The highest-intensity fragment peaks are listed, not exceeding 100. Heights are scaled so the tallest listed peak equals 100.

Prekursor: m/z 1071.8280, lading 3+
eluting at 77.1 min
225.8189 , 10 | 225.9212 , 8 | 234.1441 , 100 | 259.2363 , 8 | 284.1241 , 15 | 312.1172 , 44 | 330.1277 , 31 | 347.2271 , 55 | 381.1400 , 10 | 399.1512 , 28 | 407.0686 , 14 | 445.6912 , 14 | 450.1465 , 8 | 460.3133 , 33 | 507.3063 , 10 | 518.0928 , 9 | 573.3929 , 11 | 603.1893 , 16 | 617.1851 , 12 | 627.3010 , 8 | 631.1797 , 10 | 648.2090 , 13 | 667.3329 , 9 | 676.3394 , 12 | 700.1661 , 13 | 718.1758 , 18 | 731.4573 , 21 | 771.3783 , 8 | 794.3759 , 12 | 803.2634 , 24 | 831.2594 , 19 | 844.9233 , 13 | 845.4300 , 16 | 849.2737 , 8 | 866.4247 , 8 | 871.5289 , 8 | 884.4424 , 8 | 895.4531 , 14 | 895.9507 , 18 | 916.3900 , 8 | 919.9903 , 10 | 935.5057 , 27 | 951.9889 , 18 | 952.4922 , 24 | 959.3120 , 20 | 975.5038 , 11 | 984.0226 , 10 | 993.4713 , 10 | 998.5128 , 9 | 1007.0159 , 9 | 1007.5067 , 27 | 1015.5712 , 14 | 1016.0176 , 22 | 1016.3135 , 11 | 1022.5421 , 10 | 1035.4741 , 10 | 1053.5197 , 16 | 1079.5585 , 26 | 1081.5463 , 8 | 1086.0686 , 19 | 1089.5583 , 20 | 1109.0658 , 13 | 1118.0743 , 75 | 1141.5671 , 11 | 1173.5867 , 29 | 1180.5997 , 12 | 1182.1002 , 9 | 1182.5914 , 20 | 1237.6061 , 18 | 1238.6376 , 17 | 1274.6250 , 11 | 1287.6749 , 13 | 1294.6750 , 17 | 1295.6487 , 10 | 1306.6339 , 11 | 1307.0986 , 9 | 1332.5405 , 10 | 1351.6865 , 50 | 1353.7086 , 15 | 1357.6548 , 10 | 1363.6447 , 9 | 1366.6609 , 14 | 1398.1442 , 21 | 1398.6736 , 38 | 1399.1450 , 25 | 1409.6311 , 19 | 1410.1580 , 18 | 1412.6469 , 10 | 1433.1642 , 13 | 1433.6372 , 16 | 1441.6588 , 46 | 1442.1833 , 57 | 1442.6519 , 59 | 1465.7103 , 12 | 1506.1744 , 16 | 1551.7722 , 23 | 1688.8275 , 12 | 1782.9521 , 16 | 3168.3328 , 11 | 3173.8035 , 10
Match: EAESCDCLQGFQLTHSLGGGTGSGM[Oxidation]GTLLISK [tentative, 50%]; else EAESCDCLQGFQLTHSLGGGTGSGM[Oxidation]GTLLLSK [tentative, 50%]
Ion assignments under the best match: 234.1441 y2, 347.2271 y3, 460.3133 y4, 573.3929 y5, 731.4573 y7, 935.5057 y9, 1022.5421 y10, 1079.5585 y11, 1180.5997 y12, 1294.6750 y14, 1351.6865 y15, 676.3394 y15++, 1551.7722 y17, 1688.8275 y18, 844.9233 y18++, 895.4531 y19++, 951.9889 y20++, 1016.0176 y21++, 1089.5583 y22++, 1118.0743 y23++, 1182.1002 y24++, 1238.6376 y25++, 1399.1450 y28++, 1442.6519 y29++, 330.1277 b3, 1015.5712 y11-CH4SO, 1287.6749 y15-CH4SO, 667.3329 y15-H2O++, 919.9903 y20-CH4SO++, 984.0226 y21-CH4SO++, 1007.0159 y21-H2O++, 1007.5067 y21-NH3++, 1086.0686 y23-CH4SO++, 1109.0658 y23-H2O++, 1173.5867 y24-NH3++, 312.1172 b3-H2O, 399.1512 b4-H2O, 617.1851 b6-H2O, 845.4300 y18++ 13C, 895.9507 y19++ 13C, 952.4922 y20++ 13C

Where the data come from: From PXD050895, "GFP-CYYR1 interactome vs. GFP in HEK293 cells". The sample comes from Homo sapiens. Recorded for this sample: strain: HEK293; material: cell lysate; extract: GFP-Trap affinity pull-down. Protein digestion was performed with trypsin. The spectra come from Q Exactive HF-X, and fragmentation was by HCD.